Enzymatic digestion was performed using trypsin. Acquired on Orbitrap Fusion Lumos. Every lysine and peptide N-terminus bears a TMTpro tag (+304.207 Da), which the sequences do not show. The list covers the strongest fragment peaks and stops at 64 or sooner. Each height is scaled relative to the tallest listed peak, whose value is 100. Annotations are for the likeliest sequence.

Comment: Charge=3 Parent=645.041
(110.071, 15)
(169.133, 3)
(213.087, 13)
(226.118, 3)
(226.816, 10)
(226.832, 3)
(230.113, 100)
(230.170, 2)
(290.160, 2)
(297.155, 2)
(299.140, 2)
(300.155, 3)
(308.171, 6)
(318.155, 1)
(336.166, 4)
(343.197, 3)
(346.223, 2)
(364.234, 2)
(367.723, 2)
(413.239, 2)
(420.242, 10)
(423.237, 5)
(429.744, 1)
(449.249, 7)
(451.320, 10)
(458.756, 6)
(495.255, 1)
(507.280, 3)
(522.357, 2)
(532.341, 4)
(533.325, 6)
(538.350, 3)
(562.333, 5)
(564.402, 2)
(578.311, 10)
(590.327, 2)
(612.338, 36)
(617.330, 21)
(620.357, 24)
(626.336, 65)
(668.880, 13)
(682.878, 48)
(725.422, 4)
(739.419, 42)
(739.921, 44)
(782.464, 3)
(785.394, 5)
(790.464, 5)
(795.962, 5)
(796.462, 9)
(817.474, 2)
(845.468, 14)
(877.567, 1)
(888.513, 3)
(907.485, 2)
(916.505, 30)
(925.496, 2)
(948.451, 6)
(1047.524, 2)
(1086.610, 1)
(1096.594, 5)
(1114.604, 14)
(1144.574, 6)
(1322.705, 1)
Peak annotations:
230.11	y2 +PN
343.20	y3 +I
420.24	b1 +D
533.33	b2 +I
620.36	b3 +S
845.47	b5 +PQ
916.51	b6 +A
1114.60	b8 +PT
626.34	b9^2 +H
682.88	b10^2 +I
739.42	b11^2 +L
795.96	b12^2 +I
213.09	y2-NH3
1096.59	b8-H2O
617.33	b9-H2O^2
817.47	a5
888.51	a6
1086.61	a8
226.12	internal-PQ
297.16	internal-PQA
318.16	internal-PTH-H2O
336.17	internal-PTH
364.23	internal-HIL
449.25	internal-PTHI
495.26	internal-PQAPT
562.33	internal-PTHIL
110.07	imm. H
739.92	b11^2 iso1
796.46	b12^2 iso1
Assignment: DISPQAPTHILIIPN
Reliability: very strong
Chemical formula: C82[13C]7H146N20[15N]2O25
Monoisotopic mass: 1932.1005 Da
Matched intensity: 75%
Backbone bonds with an ion: 11 of 14
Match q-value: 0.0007
Peptide ends: one end was not made by the enzyme
Order not shown by the fragments: P4-Q5, P7-T8, P14-N15